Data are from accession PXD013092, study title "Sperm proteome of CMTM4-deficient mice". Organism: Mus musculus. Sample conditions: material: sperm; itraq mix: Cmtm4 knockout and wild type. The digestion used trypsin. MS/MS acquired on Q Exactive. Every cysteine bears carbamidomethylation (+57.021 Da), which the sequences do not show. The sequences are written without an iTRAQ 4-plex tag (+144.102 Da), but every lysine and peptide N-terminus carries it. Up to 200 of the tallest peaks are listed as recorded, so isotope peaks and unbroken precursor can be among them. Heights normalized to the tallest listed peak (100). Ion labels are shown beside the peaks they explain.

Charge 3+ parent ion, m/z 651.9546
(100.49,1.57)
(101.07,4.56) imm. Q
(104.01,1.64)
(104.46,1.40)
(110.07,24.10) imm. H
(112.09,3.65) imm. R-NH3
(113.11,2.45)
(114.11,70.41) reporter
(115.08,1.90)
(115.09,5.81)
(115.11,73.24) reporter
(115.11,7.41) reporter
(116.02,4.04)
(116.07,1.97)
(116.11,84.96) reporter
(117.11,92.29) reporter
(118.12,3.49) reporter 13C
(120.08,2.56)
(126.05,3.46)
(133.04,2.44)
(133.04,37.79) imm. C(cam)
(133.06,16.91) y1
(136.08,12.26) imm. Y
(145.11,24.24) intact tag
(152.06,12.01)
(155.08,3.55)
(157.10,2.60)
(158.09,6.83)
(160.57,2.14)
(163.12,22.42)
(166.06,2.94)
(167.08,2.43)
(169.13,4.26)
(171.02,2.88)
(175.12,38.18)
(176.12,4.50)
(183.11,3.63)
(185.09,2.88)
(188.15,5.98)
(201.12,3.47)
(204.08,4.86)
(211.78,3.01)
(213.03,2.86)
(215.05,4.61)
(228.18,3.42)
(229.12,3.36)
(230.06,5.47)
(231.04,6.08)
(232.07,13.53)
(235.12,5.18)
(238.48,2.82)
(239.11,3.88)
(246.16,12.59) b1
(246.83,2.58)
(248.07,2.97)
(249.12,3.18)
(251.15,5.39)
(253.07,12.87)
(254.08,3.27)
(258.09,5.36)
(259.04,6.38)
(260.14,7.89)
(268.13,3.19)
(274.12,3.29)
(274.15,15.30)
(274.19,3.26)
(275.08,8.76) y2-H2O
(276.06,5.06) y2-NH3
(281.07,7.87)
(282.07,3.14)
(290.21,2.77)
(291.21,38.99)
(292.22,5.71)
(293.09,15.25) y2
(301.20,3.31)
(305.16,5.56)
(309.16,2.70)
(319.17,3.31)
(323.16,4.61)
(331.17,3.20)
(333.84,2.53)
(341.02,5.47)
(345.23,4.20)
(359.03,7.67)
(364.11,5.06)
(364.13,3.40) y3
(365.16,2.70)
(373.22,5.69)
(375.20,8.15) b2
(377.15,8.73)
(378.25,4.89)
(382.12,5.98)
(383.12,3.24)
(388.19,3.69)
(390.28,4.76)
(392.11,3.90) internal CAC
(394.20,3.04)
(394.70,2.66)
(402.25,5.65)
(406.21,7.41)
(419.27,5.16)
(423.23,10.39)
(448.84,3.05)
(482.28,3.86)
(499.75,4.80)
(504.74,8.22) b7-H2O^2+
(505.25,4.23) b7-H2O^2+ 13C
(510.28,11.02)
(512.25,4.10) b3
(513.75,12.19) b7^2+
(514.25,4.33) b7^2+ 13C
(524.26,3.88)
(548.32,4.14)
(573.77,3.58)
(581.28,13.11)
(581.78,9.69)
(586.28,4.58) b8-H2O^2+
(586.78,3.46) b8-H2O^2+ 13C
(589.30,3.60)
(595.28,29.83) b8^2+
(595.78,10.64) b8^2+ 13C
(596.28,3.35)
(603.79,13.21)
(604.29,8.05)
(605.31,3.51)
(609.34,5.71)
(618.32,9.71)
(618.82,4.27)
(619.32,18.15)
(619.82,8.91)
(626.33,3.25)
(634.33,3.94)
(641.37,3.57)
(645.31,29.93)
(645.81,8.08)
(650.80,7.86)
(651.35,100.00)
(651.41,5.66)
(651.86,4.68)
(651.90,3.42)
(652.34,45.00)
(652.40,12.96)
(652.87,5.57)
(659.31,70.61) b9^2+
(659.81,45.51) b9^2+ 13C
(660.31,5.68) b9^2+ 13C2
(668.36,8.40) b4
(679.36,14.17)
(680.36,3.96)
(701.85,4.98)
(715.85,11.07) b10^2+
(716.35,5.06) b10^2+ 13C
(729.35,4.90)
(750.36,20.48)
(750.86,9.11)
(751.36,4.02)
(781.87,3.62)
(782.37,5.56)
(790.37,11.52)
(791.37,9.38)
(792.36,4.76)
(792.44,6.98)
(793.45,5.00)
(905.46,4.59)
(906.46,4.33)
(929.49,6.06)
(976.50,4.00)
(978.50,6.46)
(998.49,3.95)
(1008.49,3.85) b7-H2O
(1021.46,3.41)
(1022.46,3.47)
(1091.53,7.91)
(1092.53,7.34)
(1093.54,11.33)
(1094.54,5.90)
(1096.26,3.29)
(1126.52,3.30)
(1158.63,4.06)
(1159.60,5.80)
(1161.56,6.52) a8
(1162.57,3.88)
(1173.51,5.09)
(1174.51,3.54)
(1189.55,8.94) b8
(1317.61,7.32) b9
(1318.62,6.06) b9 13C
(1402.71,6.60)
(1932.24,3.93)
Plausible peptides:
* TEHRPCTYQLCACN (near certain, 99%)
Modified residues: only the fixed ones
Monoisotopic mass: 1952.8413 Da
Precursor mass error: +0.3 ppm
Bond coverage: 11 of 13
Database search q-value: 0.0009
Protein: Protein MENT (Ment, Q569E4)
Organism: Mus musculus
Residues the ladder does not order: P5-T7